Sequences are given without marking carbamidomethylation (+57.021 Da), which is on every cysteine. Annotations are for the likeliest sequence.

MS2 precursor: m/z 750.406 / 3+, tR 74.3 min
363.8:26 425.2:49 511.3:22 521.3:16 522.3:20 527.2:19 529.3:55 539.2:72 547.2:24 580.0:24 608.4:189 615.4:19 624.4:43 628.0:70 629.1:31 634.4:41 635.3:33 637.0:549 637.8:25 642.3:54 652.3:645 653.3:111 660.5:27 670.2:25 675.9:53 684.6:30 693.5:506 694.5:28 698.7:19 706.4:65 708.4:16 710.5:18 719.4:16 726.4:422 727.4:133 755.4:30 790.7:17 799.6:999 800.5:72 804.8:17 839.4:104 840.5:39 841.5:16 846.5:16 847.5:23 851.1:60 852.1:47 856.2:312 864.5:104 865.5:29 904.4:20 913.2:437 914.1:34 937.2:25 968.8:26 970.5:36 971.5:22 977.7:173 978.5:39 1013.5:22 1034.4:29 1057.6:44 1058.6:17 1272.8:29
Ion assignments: y6 726.4, y6²⁺ 363.8, y7 +L 839.4, y8 +M 970.5, y9 +S 1057.6, y9²⁺ 529.3, y10²⁺ +T 580.0, y11²⁺ +G 608.4, y12²⁺ +G 637.0, y13²⁺ +I 693.5, y15²⁺ +VI 799.6, y16²⁺ +L 856.2, y18²⁺ +EN 977.7, b5 539.2, b6 +L 652.3, b8 +VI 864.5, b6-H2O 634.4, a6 624.4, y17²⁺ or b18²⁺ 913.2, b6+i 653.3, y6+i 727.4, y7+i 840.5, b8+i 865.5, y8+i 971.5, y9+i 1058.6
Candidate: [Gln->pyro-Glu]-QLAENLVIIGGTSMLPGFLHR (prob. 99%)
Elemental formula: C102H165N27O28S; Share of listed intensity explained: 81%; Cleavages seen: 11 of 20; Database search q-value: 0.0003

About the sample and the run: Species listed for the study: Mus musculus and Rattus norvegicus. Sample details: method: Orbitrap Elite, nanoLC-MS/MS, CID top-10, positive; genotype: wild type; treatment: affinity purification with anti-GluA1-4 antibody mix. The digest was prepared with trypsin. Fragmentation type: CID. Low-resolution MS/MS; allow 0.5 m/z on fragment masses.